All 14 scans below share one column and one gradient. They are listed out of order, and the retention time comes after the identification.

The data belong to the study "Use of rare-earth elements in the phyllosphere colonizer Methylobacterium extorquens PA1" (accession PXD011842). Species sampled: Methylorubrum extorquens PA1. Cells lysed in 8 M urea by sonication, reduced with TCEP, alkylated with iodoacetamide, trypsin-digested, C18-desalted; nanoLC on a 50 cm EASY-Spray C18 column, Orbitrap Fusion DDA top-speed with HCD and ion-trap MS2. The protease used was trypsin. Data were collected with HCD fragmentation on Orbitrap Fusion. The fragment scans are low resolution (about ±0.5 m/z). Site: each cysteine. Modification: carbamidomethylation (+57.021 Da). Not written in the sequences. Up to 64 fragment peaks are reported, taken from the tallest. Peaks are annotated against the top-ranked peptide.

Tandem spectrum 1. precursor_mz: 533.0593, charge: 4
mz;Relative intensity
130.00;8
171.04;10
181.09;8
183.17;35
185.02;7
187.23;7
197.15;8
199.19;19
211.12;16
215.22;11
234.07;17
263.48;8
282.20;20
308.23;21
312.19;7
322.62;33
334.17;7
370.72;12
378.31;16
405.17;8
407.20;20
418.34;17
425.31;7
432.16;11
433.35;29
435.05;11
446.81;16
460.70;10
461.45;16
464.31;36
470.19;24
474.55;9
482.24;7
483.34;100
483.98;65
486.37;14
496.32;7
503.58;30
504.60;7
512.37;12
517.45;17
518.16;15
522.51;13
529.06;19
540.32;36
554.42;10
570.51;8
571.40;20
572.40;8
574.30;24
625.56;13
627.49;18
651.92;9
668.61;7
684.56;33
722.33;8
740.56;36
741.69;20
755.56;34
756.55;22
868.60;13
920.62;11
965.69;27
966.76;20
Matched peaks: {"y2": 234.07, "y5": 571.40, "y6": 684.56, "y7": 755.56, "y7++": 378.31, "y8": 868.60, "y8++": 435.05, "y9": 965.69, "y9++": 483.34, "y10++": 540.32, "y13+++": 464.31, "b2": 171.04, "b3": 308.23, "b4": 407.20, "b5": 554.42, "b6": 625.56, "b7": 740.56, "b7++": 370.72, "b9-H2O": 920.62, "b10-H2O++": 517.45, "y4 or b9++": 470.19, "y5 M+1": 572.40, "b7 M+1": 741.69, "y7 M+1": 756.55, "y9 M+1": 966.76}
Leading candidate: IGHVFADPTLLPLALTHVSK (99%)
Retention time: 79.9 min

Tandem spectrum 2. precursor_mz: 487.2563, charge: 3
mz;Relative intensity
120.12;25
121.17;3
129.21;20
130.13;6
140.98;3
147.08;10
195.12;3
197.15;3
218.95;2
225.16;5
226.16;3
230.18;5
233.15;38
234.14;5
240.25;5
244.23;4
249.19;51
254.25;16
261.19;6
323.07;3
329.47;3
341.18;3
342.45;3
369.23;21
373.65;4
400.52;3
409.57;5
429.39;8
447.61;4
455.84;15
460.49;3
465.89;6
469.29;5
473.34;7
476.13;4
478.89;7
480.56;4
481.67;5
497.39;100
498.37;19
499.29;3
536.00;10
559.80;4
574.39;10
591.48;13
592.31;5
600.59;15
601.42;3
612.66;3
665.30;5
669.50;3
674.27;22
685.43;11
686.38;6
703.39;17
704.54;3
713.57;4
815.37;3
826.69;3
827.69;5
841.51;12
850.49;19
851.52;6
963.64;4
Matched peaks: {"y1": 147.08, "y2": 244.23, "y4": 497.39, "y4++": 249.19, "y7": 841.51, "y9++": 536.00, "y10++": 600.59, "y11++": 674.27, "b2": 261.19, "b8": 963.64, "y1-H2O": 129.21, "a2": 233.15, "y10-H2O++ or a5": 591.48, "immonium F": 120.12, "y4 M+1": 498.37}
Leading candidate: LFETKNDDPRPK (99%)
Retention time: 20.7 min

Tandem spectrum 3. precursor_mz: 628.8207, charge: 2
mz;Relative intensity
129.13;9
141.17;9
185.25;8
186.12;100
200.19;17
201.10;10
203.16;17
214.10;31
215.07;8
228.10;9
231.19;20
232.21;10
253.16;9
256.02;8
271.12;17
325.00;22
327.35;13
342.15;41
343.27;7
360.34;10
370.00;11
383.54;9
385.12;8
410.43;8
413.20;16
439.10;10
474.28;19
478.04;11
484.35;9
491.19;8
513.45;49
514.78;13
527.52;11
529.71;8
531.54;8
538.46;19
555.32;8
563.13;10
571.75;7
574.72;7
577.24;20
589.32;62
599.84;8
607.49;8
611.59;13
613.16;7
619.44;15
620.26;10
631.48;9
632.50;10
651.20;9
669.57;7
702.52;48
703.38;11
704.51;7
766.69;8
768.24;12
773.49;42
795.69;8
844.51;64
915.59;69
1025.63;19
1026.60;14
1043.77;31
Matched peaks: {"y2": 232.21, "y3": 360.34, "y4": 474.28, "y5": 589.32, "y6": 702.52, "y7": 773.49, "y8": 844.51, "y9": 915.59, "y10": 1043.77, "y11++": 571.75, "b2": 214.10, "b3": 342.15, "b4": 413.20, "b5": 484.35, "b6": 555.32, "b10": 1025.63, "a2": 186.12, "y6 M+1": 703.38}
Leading candidate: NVQAAALDNQGR (99%)
Retention time: 25.6 min

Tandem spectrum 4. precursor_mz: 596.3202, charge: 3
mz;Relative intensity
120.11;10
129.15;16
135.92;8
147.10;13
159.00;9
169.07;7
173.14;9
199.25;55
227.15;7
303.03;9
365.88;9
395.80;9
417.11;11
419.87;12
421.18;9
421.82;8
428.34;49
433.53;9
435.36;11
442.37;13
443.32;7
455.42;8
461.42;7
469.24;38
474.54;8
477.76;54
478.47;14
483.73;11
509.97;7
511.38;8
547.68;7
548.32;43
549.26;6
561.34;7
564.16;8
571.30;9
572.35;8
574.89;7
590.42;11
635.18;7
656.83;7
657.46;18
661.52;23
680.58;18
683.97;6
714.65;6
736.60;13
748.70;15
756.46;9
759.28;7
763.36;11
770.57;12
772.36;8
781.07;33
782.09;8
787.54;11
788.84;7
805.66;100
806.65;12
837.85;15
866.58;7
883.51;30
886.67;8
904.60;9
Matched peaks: {"y1": 147.10, "y4": 461.42, "y5": 548.32, "y6": 661.52, "y7": 748.70, "y8": 805.66, "y9": 904.60, "y13++": 680.58, "y15++": 781.07, "y16++": 837.85, "b2": 227.15, "b4": 428.34, "b7": 736.60, "b8": 883.51, "b8++": 442.37, "b11++": 564.16, "y1-H2O": 129.15, "b8-NH3": 866.58, "b8-H2O++": 433.53, "b10-H2O++": 511.38, "a2": 199.25, "precursor-H2O+++": 590.42, "immonium F": 120.11, "y5 M+1": 549.26, "y8 M+1": 806.65}
Leading candidate: LLSNHGNFVGSLSNTVK (99%)
Retention time: 50.4 min

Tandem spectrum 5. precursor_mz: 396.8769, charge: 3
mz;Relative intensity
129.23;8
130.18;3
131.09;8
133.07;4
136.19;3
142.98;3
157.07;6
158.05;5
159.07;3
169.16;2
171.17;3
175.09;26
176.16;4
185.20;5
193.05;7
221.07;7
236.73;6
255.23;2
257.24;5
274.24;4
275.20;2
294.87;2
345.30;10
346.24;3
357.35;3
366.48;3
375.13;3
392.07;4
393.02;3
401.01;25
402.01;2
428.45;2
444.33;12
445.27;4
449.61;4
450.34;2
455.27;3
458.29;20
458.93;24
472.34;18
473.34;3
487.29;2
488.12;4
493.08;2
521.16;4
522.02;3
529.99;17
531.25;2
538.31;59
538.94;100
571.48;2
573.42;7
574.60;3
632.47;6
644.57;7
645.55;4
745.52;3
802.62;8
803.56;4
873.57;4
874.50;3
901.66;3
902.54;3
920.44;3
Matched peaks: {"y1": 175.09, "y3": 345.30, "y4": 444.33, "y5": 573.42, "y7++": 401.01, "y9++": 538.31, "b6": 745.52, "b8++ or y8++": 458.29, "y4 M+1": 445.27, "y5 M+1": 574.60}
Leading candidate: LCDRAEVAVR (99%)
Retention time: 22.1 min

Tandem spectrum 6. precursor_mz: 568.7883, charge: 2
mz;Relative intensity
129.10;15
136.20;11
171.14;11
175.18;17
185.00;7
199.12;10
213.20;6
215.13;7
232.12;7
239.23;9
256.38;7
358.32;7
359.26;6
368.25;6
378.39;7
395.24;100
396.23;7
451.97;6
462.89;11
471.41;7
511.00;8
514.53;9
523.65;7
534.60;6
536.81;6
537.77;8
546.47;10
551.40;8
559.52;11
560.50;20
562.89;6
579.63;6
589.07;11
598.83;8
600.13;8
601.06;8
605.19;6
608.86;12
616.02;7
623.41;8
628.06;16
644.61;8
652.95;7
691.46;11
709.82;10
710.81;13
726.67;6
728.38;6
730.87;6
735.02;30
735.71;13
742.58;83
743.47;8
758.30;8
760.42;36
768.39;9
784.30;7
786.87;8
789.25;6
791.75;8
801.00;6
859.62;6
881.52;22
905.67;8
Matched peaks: {"y1": 175.18, "y2": 232.12, "y3": 395.24, "y5": 623.41, "y7": 881.52, "b2": 256.38, "b4": 514.53, "b6": 742.58, "b7": 905.67, "y2-NH3": 215.13, "y3-NH3": 378.39, "b2-NH3": 239.23, "b3-NH3": 368.25, "immonium Y": 136.20, "y3 M+1": 396.23, "b6 M+1": 743.47}
Leading candidate: VREELDYGR (99%)
Retention time: 23.1 min

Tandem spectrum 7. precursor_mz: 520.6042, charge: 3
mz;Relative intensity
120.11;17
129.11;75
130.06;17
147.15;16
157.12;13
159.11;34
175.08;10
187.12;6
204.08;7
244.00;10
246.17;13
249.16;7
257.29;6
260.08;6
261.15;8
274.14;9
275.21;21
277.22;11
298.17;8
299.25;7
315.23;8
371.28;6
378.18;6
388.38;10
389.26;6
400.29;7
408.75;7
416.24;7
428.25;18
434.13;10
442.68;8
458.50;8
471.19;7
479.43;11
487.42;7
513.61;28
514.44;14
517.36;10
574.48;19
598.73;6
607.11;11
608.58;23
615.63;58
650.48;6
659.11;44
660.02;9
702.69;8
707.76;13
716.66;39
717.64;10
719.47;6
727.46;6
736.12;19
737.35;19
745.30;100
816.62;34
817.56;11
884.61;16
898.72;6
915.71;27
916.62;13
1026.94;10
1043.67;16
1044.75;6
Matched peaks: {"y1": 147.15, "y2": 275.21, "y3": 388.38, "y4": 574.48, "y5": 702.69, "y6": 816.62, "y6++": 408.75, "y7": 915.71, "y7++": 458.50, "y8": 1043.67, "y9++": 615.63, "y10++": 659.11, "y11++": 716.66, "y12++": 745.30, "b2": 129.11, "b3": 244.00, "b5": 517.36, "y2-H2O": 257.29, "y3-NH3": 371.28, "y12-H2O++": 736.12, "b7-NH3": 727.46, "b12++ or y11-H2O++": 707.76, "immonium W": 159.11, "y6 M+1": 817.56, "y7 M+1": 916.62, "y8 M+1": 1044.75}
Leading candidate: AGDSWQVNQWLKK (99%)
Retention time: 57.1 min

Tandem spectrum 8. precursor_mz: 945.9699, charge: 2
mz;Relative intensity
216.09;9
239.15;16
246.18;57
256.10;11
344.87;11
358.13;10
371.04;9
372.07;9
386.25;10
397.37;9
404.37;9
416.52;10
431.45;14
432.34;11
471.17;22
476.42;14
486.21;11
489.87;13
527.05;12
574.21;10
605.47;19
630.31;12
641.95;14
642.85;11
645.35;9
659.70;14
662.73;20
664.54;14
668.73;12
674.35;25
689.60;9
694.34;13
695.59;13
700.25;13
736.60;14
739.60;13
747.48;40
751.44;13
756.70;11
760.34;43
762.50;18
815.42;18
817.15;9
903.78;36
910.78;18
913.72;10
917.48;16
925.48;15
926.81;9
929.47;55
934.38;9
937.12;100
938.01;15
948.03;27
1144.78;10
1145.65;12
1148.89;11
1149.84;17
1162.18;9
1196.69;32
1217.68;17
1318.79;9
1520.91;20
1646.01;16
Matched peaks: {"y2": 246.18, "y6": 674.35, "y8": 917.48, "y10": 1144.78, "y11++": 630.31, "y14": 1520.91, "b2": 256.10, "b3": 371.04, "b7": 747.48, "b11": 1217.68, "b15": 1646.01, "b2-NH3": 239.15, "precursor-H2O++": 937.12}
Leading candidate: VRDGGFDKVQDAIEDAR (99%)
Retention time: 49.1 min

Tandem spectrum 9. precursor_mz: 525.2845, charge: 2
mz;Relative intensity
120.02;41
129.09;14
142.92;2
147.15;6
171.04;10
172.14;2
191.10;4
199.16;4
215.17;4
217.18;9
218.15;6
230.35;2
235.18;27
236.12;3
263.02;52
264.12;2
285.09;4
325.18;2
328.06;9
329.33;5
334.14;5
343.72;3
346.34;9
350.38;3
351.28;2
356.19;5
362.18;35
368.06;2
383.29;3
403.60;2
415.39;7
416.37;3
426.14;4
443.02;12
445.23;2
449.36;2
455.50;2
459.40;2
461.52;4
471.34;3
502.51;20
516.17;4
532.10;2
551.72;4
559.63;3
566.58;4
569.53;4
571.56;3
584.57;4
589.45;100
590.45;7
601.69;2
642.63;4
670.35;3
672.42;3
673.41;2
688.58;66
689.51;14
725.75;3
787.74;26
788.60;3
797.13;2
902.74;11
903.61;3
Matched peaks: {"y1": 147.15, "y3": 346.34, "y5": 502.51, "y6": 589.45, "y7": 688.58, "y8": 787.74, "y9": 902.74, "b2": 263.02, "b3": 362.18, "b4": 461.52, "y1-H2O": 129.09, "y3-NH3": 329.33, "y9-H2O++": 443.02, "a2": 235.18, "y6 M+1": 590.45, "y7 M+1": 689.51, "y8 M+1": 788.60}
Leading candidate: FDVVSGVQAK (99%)
Retention time: 45.1 min

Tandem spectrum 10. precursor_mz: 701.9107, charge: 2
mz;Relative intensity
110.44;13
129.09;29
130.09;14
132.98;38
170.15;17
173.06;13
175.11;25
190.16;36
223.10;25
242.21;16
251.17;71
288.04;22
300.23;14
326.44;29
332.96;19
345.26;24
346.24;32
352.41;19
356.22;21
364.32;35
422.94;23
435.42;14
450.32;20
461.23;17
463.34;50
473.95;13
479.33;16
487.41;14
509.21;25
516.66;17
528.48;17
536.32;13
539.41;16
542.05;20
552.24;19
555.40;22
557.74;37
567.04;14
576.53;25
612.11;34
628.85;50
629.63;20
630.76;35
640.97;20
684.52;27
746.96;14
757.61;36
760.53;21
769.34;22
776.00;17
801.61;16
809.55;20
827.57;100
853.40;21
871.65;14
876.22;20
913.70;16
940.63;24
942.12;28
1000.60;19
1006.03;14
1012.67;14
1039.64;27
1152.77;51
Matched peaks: {"y1": 175.11, "y4": 487.41, "y8": 827.57, "y9": 940.63, "y10": 1039.64, "y11": 1152.77, "b2": 251.17, "b3": 364.32, "b4": 463.34, "b5": 576.53, "b8": 801.61, "y8-H2O": 809.55, "b3-H2O": 346.24, "b10-H2O": 1012.67, "a4": 435.42}
Leading candidate: HLLVIPAGDNVVR (99%)
Retention time: 54.8 min

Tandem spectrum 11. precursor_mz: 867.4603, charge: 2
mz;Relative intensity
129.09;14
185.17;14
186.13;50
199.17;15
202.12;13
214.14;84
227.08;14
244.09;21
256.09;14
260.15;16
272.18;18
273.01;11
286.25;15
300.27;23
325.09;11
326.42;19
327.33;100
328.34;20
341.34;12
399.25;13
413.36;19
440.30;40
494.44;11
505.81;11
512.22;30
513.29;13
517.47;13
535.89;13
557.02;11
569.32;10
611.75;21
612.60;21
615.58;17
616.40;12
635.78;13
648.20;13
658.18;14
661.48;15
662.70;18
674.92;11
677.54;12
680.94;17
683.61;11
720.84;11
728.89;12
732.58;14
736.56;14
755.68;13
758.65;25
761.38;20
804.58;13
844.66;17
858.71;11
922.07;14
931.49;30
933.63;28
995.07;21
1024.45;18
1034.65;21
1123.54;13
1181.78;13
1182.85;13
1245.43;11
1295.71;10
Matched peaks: {"y7": 661.48, "y8": 732.58, "y10": 933.63, "y11": 1034.65, "y12": 1181.78, "y13++": 648.20, "b2": 214.14, "b3": 327.33, "b4": 440.30, "b6-NH3": 683.61, "a2": 186.13, "precursor-H2O++": 858.71}
Leading candidate: NVIIIM(+15.99)TSNAGASDLAK (99%)
Retention time: 58.3 min

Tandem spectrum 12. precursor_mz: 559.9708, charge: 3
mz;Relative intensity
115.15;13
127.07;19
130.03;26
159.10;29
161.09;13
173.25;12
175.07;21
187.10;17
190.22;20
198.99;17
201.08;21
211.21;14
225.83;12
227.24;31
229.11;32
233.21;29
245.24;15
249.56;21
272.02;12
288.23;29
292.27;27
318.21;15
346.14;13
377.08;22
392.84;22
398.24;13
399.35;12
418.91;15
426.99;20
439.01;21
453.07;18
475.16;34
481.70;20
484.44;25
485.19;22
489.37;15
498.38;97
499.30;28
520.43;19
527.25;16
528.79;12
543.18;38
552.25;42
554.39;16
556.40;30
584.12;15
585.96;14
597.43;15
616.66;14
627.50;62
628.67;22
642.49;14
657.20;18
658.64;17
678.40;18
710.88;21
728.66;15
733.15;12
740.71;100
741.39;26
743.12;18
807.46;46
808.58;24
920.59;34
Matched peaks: {"y1": 175.07, "y2": 288.23, "y4": 498.38, "y5": 627.50, "y6": 740.71, "b2++": 127.07, "b5": 552.25, "immonium W": 159.10, "y4 M+1": 499.30, "y5 M+1": 628.67}
Leading candidate: DHDAIWSILEPILR (99%)
Retention time: 106.7 min

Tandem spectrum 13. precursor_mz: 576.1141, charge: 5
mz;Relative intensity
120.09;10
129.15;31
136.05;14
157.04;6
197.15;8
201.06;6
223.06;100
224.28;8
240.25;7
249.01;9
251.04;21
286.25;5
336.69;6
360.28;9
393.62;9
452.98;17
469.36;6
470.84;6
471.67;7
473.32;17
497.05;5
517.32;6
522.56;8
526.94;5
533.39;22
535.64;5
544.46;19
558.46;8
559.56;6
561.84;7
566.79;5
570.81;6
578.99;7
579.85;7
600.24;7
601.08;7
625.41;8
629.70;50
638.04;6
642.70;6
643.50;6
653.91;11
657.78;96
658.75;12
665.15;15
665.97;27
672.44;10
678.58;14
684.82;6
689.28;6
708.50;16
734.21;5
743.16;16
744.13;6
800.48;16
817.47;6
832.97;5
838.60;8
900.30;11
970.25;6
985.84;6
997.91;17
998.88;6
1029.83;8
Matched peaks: {"y3": 360.28, "y4": 473.32, "y5": 544.46, "y6": 672.44, "y9++": 522.56, "y10++": 578.99, "y12++": 678.58, "y12+++": 452.98, "y13++": 743.16, "y14+++": 533.39, "y18++": 997.91, "y19+++": 708.50, "y21+++": 800.48, "y22+++": 838.60, "b2": 251.04, "y2-NH3": 286.25, "a2": 223.06, "immonium F": 120.09, "immonium Y": 136.05}
Leading candidate: SYLDFEKPVAELEAKLEELKALGQR (99%)
Retention time: 102.9 min

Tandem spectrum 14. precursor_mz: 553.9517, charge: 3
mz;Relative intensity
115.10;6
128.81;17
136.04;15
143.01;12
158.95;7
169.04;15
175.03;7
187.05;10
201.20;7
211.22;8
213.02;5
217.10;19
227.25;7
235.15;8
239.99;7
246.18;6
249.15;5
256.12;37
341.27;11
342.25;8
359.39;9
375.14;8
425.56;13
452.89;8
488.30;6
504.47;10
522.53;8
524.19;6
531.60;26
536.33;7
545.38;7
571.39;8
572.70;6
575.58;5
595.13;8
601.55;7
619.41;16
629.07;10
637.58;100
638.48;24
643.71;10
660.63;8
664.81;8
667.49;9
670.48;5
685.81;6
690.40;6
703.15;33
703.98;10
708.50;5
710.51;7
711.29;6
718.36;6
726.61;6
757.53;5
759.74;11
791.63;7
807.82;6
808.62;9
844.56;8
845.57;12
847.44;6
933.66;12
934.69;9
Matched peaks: {"y4": 504.47, "y5": 619.41, "y6": 718.36, "y8": 933.66, "y9++": 531.60, "y11++": 637.58, "y11+++": 425.56, "y12++": 703.15, "y13++": 759.74, "b2": 143.01, "b3": 256.12, "b3++": 128.81, "b12++": 643.71, "y9-H2O++": 522.53, "a2": 115.10, "a6": 571.39, "y8 M+1": 934.69}
Leading candidate: AALMPDKSQVDESIR (99%)
Retention time: 43.1 min